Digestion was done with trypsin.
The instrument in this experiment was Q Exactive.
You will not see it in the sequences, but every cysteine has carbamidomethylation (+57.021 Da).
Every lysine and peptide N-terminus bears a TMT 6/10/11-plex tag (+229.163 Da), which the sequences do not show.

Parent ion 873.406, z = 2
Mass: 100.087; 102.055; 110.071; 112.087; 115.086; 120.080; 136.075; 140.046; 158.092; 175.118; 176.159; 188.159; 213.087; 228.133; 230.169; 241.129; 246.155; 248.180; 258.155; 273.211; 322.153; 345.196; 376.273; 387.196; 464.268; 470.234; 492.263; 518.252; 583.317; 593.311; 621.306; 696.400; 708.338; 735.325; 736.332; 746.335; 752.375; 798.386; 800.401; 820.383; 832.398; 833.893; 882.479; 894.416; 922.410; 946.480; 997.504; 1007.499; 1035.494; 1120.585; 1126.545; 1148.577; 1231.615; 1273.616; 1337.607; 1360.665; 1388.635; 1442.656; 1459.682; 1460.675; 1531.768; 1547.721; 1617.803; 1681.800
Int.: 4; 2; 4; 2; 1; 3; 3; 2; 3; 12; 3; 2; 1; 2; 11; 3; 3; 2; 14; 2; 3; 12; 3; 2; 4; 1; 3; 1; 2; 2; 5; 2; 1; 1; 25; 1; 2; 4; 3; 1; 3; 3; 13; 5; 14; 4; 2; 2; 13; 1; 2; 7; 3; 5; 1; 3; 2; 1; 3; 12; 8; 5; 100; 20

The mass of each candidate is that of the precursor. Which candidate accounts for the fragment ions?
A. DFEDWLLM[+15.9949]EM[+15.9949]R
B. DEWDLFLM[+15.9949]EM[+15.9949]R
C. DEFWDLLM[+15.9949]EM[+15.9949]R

The answer is A, DFEDWLLM[+15.9949]EM[+15.9949]R. How many b and y ions does each candidate match? 9 for A, 5 for B and 7 for C.

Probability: 99%
Fragment matches: 175.118 = y1 | 322.153 = y2 | 345.196 = b1 | 492.263 = b2 | 621.306 = b3 | 736.332 = b4 | 922.410 = b5 | 1035.494 = b6 | 1148.577 = b7 | 158.092 = y1-17 | 258.155 = y2-64 | 387.196 = y3-64 | 946.480 = y7-64 | 1337.607 = y10-64 | 1231.615 = b8-64 | 1360.665 = b9-64 | 464.268 = a2 | 593.311 = a3 | 708.338 = a4 | 894.416 = a5 | 1007.499 = a6 | 1120.585 = a7 | 102.055 = imm(E) | 112.087 = imm(R-17) | 120.080 = imm(F) | 230.169 = tag ion